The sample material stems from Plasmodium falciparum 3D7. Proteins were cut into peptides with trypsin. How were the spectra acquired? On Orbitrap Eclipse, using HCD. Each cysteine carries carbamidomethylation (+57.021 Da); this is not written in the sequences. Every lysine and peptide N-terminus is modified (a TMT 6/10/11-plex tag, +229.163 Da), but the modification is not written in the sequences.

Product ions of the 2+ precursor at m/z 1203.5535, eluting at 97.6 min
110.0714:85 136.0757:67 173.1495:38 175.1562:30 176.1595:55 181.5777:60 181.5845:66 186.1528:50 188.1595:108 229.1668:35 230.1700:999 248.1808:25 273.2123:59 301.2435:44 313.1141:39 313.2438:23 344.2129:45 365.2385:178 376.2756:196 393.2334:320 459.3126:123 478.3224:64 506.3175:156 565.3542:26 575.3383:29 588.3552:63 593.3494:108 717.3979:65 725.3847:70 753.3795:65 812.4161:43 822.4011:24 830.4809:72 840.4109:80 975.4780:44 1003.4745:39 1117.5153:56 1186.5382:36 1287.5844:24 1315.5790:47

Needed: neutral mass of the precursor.
From (m/z − 1.00728) × 2 we get 2405.092 Da.

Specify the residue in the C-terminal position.
K, that is, lysine.

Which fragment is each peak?
136.0757 immonium Y; 230.1700 cleaved tag; 365.2385 a1; 376.2756 y1; 393.2334 b1; 459.3126 y2-CH4SO; 478.3224 a2; 506.3175 b2; 565.3542 a3; 575.3383 b3-H2O; 588.3552 y3-CH4SO; 593.3494 b3; 717.3979 y4-CH4SO; 725.3847 a4; 753.3795 b4; 812.4161 a5; 822.4011 b5-H2O; 830.4809 y5-CH4SO; 840.4109 b5; 975.4780 a6; 1003.4745 b6; 1117.5153 b7; 1186.5382 b8-H3PO4; 1315.5790 b9-H3PO4

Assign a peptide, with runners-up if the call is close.
YLSCSYNS(ph)EVLEEM(ox)K
Posterior probability: 99%
Could also be: none close